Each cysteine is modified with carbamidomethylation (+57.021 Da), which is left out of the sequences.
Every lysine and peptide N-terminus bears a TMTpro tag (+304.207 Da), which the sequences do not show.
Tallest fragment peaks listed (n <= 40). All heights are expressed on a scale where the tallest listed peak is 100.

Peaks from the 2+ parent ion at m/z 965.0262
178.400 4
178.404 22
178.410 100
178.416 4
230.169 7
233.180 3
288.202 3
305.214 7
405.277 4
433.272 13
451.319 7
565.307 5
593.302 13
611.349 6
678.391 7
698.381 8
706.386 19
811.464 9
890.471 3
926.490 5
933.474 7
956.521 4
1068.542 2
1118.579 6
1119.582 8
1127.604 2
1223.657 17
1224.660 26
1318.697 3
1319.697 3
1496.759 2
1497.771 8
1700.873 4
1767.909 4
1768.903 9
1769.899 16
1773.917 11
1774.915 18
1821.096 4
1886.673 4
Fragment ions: [(451.32, "y1+ +K"), (611.35, "y2+ +C"), (698.38, "y3+ +S"), (811.46, "y4+ +L"), (926.49, "y5+ +D"), (1223.66, "y8+ +PSL"), (433.27, "b1+ +Q"), (593.30, "b2+ +C"), (706.39, "b3+ +L"), (890.47, "b5+ +PS"), (1118.58, "b7+ +LD"), (1318.70, "b9+ +LS"), (405.28, "a1+"), (565.31, "a2+"), (678.39, "a3+"), (305.21, "cleaved tag"), (1119.58, "b7+ iso1"), (1319.70, "b9+ iso1")]
Matches: {"QCLPSLDLSCK": "99%"}
Elemental formula: C70[13C]14H143N17[15N]4O25S2 | Calculated mass: 1928.0357 Da | Precursor error: +1.1 ppm | Explained intensity: 35% | Bonds covered: 9 of 10 | Protein's organism: Homo sapiens | Order not fixed by the main ion series: P4-S5

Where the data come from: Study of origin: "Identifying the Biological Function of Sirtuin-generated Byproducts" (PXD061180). Taxon: Homo sapiens. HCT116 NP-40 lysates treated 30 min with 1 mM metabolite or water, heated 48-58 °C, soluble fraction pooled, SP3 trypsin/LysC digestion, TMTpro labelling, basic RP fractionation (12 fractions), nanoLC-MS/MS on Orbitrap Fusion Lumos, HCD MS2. Experimental condition: strain: HCT116; material: cell lysate; extract: soluble fraction after 48-58 °C heat gradient; multiplexed treatments: water control, O-acetyl-ADP-ribose, ADP-ribose, nicotinamide, NAD, AMP (1 mM each). Protease for the digest: trypsin. The measurements used Orbitrap Fusion Lumos as the mass spectrometer and HCD for fragmentation.